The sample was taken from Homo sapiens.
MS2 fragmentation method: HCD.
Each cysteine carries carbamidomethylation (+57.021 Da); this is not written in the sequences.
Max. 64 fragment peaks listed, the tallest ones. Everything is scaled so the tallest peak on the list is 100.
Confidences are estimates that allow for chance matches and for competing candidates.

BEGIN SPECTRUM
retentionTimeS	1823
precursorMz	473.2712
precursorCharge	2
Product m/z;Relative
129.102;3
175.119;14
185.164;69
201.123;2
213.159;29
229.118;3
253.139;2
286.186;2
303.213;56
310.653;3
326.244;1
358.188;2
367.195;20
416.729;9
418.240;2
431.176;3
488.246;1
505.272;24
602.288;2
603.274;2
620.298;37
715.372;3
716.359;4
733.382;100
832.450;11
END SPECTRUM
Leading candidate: LVLDSDKR - very strong
Modifications: none
Formula: C40H72N12O14
Monoisotopic mass: 944.5291 Da
Mass error: -1.3 ppm
Species: Homo sapiens
Observed mass: 944.528 Da
Order taken from the database: none
Annotation: 175.119 (y1), 185.164 (a2), 201.123 (internal LD-CO), 213.159 (b2), 229.118 (internal LD), 253.139 (y4²⁺), 286.186 (y2-NH3), 303.213 (y2), 310.653 (y5²⁺), 326.244 (b3), 358.188 (y6-H2O²⁺), 367.195 (y6²⁺), 416.729 (y7²⁺), 418.240 (y3), 431.176 (internal LDSD), 488.246 (y4-NH3), 505.272 (y4), 602.288 (y5-H2O), 603.274 (y5-NH3), 620.298 (y5), 715.372 (y6-H2O), 716.359 (y6-NH3), 733.382 (y6), 832.450 (y7)